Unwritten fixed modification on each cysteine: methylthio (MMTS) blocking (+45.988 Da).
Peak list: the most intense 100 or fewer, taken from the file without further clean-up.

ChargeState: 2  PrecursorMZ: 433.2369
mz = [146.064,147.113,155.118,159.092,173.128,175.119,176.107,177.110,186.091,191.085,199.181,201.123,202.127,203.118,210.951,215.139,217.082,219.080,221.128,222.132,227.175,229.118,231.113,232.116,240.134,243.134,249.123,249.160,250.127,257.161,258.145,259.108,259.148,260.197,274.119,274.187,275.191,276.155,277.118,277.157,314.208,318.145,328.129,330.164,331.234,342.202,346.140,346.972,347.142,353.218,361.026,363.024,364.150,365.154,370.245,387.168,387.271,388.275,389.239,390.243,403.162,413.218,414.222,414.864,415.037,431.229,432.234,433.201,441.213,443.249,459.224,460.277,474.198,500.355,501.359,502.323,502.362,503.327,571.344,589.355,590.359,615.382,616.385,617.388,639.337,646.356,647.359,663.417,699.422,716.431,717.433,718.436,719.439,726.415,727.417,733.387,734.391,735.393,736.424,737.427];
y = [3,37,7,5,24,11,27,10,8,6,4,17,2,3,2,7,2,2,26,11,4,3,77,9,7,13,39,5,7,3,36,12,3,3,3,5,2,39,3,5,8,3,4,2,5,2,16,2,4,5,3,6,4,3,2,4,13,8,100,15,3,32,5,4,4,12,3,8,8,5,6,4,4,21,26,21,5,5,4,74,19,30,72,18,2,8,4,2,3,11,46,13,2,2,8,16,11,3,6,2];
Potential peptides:
- EFSILEK (very strong)
Chemical formula: C40H64N8O13; Calculated mass: 864.4593 Da; Precursor error: -0.0 ppm; Explained intensity: 38%; Cleavages seen: 6 of 6; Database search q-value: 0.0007; Protein match: Proliferation marker protein Ki-67 (Mki67, E9PVX6); Organism: Mus musculus; Observed mass: 864.459 Da
Explained peaks: y3 = 389.239, y5 = 589.355, a2 = 249.123, y2 = 276.155, y1 = 147.113, y2-H2O = 258.145, y4 = 502.323, y5 isotope = 590.359, b3-H2O = 346.140, y3 isotope = 390.243, b2-H2O = 259.108, int SIL = 314.208, a2 isotope = 250.127, b4-H2O = 459.224, y6 = 736.424, int SILE = 443.249, y4 isotope = 503.327, y2 isotope = 277.157, b3-H2O isotope = 347.142, b3 = 364.150, y5-H2O = 571.344, y2-H2O isotope = 259.148, b2 = 277.118, y6 isotope = 737.427

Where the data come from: Sample organism: Mus musculus. Conditions of this sample: strain: TSGFP trophoblast stem cell line; material: trophoblast stem cells; genotype: Tbl1x-3xFlag overexpression; treatment: PD0325901; dose: 3 µM; extract: anti-FLAG co-immunoprecipitation of nuclear extract, on-bead digest; method: Orbitrap Fusion Lumos. Protein digestion was performed with trypsin. Ions fragmented via HCD.